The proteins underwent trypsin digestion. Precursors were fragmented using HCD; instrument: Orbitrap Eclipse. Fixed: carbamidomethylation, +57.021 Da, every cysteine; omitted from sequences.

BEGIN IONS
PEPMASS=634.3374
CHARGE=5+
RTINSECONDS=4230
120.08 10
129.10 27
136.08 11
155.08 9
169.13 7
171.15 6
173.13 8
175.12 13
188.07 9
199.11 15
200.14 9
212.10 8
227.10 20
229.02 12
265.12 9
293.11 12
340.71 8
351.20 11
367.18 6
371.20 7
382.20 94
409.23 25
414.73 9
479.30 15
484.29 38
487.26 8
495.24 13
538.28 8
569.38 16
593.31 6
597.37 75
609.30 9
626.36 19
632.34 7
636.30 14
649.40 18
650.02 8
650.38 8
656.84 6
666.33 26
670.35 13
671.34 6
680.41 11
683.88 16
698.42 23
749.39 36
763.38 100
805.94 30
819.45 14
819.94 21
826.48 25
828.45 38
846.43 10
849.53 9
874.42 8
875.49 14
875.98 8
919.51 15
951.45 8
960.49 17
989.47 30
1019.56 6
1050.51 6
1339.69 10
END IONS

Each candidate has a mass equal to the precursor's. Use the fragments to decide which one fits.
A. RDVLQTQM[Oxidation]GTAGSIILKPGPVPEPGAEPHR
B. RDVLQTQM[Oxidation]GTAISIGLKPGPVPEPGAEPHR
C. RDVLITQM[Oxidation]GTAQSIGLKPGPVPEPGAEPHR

Selected: C, RDVLITQM[Oxidation]GTAQSIGLKPGPVPEPGAEPHR. Matched b and y ions per candidate: 14 for A, 17 for B and 21 for C.

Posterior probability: 99%
Labelled peaks:
763.38,y7
382.20,y7^2
597.37,b5
484.29,b4
989.47,y9
666.33,y6
409.23,y3
826.48,b7
698.42,b6
227.10,int PE
569.38,a5
199.11,int PE-28
919.51,y18^2
819.45,y16^2
175.12,y1
495.24,y9^2
670.35,y13^2
351.20,int PGPV
680.41,b6-18
1339.69,y13
609.30,y5
155.08,int PG
340.71,b6-18^2
487.26,b8^2
874.42,y8-18
538.28,y4
875.98,y17^2
371.20,b3
656.84,b12-18^2
593.31,y11^2